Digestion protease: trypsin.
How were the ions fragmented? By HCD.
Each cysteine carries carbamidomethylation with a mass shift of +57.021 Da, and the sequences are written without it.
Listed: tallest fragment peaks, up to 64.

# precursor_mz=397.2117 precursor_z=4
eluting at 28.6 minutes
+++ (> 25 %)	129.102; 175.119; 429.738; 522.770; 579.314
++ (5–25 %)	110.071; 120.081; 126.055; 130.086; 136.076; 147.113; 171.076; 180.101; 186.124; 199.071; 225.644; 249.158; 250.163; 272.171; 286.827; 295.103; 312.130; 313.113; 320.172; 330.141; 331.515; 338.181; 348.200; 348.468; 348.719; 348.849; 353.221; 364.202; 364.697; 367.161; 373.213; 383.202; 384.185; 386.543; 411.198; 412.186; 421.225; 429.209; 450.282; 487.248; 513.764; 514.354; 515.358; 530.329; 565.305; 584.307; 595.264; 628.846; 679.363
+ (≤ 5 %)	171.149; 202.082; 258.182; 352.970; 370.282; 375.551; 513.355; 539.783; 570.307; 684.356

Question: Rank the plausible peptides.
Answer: QSNVIADHRDFKR, 99%

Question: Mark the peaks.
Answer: 175.12 (y1), 450.28 (y3), 225.64 (y3(2+)), 565.31 (y4), 429.74 (y6(2+)), 286.83 (y6(3+)), 487.25 (y7(2+)), 522.77 (y8(2+)), 348.85 (y8(3+)), 579.31 (y9(2+)), 386.54 (y9(3+)), 628.85 (y10(2+)), 330.14 (b3), 429.21 (b4), 421.23 (y6-NH3(2+)), 513.76 (y8-H2O(2+)), 570.31 (y9-H2O(2+)), 199.07 (b2-NH3), 312.13 (b3-H2O), 313.11 (b3-NH3), 411.20 (b4-H2O), 412.19 (b4-NH3), 202.08 (int. SN), 110.07 (imm(H)), 120.08 (imm(F))

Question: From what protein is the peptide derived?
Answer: YLP motif-containing protein 1 (YLPM1, P49750), residues 1699 to 1711.

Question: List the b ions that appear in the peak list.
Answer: b3 and b4.

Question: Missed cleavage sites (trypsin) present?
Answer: 2 left uncut: after R9 and K12.